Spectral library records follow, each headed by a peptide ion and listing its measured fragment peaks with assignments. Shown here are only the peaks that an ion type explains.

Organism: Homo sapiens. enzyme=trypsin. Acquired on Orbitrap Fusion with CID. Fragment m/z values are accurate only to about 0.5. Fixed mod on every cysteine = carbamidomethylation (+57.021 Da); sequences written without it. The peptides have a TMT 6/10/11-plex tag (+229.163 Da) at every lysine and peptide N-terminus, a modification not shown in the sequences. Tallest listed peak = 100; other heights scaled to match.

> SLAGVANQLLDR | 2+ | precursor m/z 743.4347
289.1, 5 [a1]
317.2, 20 [b1]
402.2, 7 [a2]
403.1, 5 [y3]
412.2, 5 [b2-H2O]
430.2, 28 [b2]
473.2, 7 [a3]
499.3, 7 [y4-NH3]
501.3, 42 [b3]
516.3, 4 [y4]
629.3, 17 [a5]
644.4, 13 [y5]
657.4, 39 [b5]
658.3, 4 [b5 13C]
728.4, 26 [b6]
734.4, 42 [p-H2O^2+]
758.3, 9 [y6]
829.4, 36 [y7]
830.5, 4 [y7 13C]
842.4, 12 [b7]
910.4, 5 [y8-H2O]
928.6, 13 [y8]
970.5, 20 [b8]
985.5, 60 [y9]
1056.5, 48 [y10]
1057.4, 8 [y10 13C]
1083.6, 19 [b9]
1169.6, 32 [y11]
1170.6, 6 [y11 13C]
1196.6, 14 [b10]
1293.7, 4 [b11-H2O]
1294.6, 6 [b11-NH3]
1311.7, 100 [b11]
1312.6, 12 [b11 13C]
Posterior probability: 99%

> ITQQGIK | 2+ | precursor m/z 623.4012
315.3, 6 [a1]
343.2, 29 [b1]
376.2, 62 [y1]
377.2, 8 [y1 13C]
444.2, 9 [b2]
489.2, 10 [y2]
546.3, 33 [y3]
572.3, 15 [b3]
614.5, 100 [p-H2O^2+]
657.4, 20 [y4-NH3]
672.3, 7 [a4]
674.4, 19 [y4]
700.4, 20 [b4]
757.2, 34 [b5]
802.5, 10 [y5]
870.4, 28 [b6]
871.4, 9 [b6 13C]
885.4, 11 [y6-H2O]
903.5, 47 [y6]
Posterior probability: 99%